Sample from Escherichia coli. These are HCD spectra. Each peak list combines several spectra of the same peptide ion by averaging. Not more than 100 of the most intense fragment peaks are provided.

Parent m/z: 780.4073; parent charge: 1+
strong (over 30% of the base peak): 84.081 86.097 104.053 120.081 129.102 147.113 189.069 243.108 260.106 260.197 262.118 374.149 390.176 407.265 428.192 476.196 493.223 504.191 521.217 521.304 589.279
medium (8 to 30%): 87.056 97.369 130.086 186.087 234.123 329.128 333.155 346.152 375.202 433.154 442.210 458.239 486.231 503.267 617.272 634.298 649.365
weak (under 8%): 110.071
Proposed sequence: MGANFLK (0.99)
PTMs: none
Formula: C35H57N9O9S
Intensity explained: 78%
Backbone bonds with an ion: 6 of 6
Stretches of unproven order: none
Assigned peaks:
521.217: b5
407.265: y3
374.149: b4
147.113: y1
493.223: a5
260.197: y2
86.097: immonium L/I
129.102: y1-H2O
390.176: internal GANF
243.108: internal GAN
504.191: b5-NH3
262.118: internal NF
189.069: b2
84.081: immonium K-NH3
104.053: immonium M
260.106: b3
521.304: y4
120.081: immonium F
234.123: internal NF-CO
186.087: internal AN
375.202: internal NFL
333.155: internal ANF
87.056: immonium N
649.365: y6
634.298: b6
617.272: b6-NH3
346.152: a4